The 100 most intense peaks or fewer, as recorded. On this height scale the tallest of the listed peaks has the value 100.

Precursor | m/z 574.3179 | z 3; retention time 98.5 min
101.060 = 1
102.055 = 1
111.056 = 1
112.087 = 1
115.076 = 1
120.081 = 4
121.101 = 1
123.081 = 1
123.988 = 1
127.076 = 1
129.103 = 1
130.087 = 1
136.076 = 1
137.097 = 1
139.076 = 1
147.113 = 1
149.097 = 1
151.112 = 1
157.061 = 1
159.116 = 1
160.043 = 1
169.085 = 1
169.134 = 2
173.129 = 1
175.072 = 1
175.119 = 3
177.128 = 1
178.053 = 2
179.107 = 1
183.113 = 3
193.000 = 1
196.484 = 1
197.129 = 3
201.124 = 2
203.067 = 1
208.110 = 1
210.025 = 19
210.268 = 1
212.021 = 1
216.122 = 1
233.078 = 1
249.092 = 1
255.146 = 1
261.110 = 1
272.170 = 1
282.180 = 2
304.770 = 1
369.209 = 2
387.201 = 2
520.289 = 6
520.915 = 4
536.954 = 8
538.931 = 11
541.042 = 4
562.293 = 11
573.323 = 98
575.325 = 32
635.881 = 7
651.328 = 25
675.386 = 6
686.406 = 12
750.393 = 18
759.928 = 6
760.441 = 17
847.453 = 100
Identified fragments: 112.087 [immonium R-NH3], 120.081 [immonium F], 175.072 [a2], 175.119 [y1], 203.067 [b2], 562.293 [y5], 635.881 [y11(2+)], 675.386 [y6], 686.406 [y12(2+)]
Candidate peptides: {"SDFTVNRILIATTNR": 0.90}
Modified residues: none
Calculated monoisotopic mass: 1719.9268 Da
Error: +3.0 ppm
Share of listed intensity explained: 10%
Bonds covered: 6 of 14
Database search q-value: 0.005
Source protein: 3-beta hydroxysteroid dehydrogenase/isomerase domain-containing protein (CHLRE_12g518650v5, A8J664)
Species: Chlamydomonas reinhardtii

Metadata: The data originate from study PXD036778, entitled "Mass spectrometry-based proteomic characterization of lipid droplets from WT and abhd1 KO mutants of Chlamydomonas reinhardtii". The sample under study is from Chlamydomonas reinhardtii. Sample details: material: isolated lipid droplets; treatment: nitrogen starvation; genotype: abhd1-2 knockout. enzyme=trypsin. Recorded on Q Exactive HF.